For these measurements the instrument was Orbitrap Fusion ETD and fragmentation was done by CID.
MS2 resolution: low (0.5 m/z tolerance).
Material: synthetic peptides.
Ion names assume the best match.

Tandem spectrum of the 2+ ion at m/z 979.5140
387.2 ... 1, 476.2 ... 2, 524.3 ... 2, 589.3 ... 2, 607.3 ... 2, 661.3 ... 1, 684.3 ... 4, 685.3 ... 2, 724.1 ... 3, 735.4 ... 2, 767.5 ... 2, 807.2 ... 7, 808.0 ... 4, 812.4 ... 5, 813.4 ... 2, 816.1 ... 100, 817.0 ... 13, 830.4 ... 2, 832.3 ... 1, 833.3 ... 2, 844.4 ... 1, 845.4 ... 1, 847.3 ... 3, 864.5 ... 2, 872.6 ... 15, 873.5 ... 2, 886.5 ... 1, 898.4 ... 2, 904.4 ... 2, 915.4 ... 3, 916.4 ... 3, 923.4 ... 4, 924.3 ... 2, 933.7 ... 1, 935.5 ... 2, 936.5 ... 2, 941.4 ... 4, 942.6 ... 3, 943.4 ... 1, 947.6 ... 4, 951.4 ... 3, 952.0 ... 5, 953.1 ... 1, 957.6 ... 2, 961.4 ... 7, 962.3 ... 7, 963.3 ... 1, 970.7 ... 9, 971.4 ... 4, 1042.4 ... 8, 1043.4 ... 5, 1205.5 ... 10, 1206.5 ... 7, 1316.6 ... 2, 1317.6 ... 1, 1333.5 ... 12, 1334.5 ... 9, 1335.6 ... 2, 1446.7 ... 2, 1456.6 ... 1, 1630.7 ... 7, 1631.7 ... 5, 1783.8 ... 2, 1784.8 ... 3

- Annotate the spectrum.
  y3 +LVR (387.2) | y4 +H (524.3) | y5 +C(+57.02) (684.3) | y6 +Q (812.4) | y7 +E (941.4) | y8 +T (1042.4) | y9 +Y (1205.5) | y10 +Q (1333.5) | y11 +I (1446.7) | y11^2+ (724.1) | y13 +PS (1630.7) | y13^2+ (816.1) | y14^2+ +I (872.6) | b8 (916.4) | b15 (1783.8) | y7-H2O (923.4) | b6-H2O (607.3) | b7-H2O (735.4) | b8-H2O (898.4) | parent-H2O^2+ (970.7) | y5 13C (685.3) | y6 13C (813.4) | y7 13C (942.6) | y8 13C (1043.4) | y9 13C (1206.5) | y10 13C (1334.5) | y13 13C (1631.7) | b15 13C (1784.8)

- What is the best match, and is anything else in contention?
  LTIPSIQYTEQC(+57.02)HLVR
Reliability: 99%

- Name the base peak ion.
  Peak m/z 816.1 -> y13^2+: the last 13 residues (PSIQYTEQCHLVR), charge 2+.

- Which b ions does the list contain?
  b8 and b15.

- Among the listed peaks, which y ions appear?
  y3, y4, y5, y6, y7, y8, y9, y10, y11, y13 and y14.